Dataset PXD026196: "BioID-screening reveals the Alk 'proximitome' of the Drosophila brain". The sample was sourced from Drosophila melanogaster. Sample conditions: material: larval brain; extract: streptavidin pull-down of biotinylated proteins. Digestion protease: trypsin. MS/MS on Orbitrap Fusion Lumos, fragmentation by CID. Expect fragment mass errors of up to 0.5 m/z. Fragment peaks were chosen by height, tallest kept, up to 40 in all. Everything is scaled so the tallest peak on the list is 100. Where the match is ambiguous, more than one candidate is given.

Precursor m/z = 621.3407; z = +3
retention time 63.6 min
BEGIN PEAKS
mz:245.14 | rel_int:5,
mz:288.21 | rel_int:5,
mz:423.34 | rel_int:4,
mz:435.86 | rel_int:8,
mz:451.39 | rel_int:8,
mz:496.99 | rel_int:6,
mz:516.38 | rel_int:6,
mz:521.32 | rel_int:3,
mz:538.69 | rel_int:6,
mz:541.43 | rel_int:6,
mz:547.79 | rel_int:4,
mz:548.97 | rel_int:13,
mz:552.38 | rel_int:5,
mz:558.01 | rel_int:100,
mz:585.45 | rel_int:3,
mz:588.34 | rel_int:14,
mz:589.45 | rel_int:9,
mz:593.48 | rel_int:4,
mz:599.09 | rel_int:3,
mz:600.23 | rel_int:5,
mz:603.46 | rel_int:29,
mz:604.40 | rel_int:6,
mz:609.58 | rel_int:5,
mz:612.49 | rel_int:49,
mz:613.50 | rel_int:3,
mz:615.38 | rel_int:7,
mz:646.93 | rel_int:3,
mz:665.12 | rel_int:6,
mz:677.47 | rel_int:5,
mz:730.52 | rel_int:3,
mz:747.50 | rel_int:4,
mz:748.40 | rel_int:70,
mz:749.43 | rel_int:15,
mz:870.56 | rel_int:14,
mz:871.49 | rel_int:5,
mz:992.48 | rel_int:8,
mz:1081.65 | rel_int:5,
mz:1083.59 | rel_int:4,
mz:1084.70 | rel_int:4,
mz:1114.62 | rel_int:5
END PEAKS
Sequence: [+304.2071]-SEVGAPM[+15.9949]PGTVIDIR, probability 0.99
Modifications: a TMTpro tag on the N-terminus and oxidation on M7 | Chemical formula: C74[13C]7H137N19[15N]2O26S | Precursor error: +3.4 ppm | Matched intensity: 57% | Bond coverage: 6 of 14 | Precursor neutral mass: 1861.000 Da | Stretches of unproven order: S1-E2, V3-G4, P6-M7, P8-V11, I12-D13, I14-R15
Explained peaks: 288.21 y2; 435.86 y8 2+; 496.99 b7 2+; 516.38 y4; 521.32 b2; 548.97 y10-H2O 2+; 558.01 y10 2+; 593.48 y11 2+; 677.47 b4; 748.40 b5; 749.43 b5 isotope; 870.56 y8; 871.49 y8 isotope; 992.48 b7; 1114.62 y10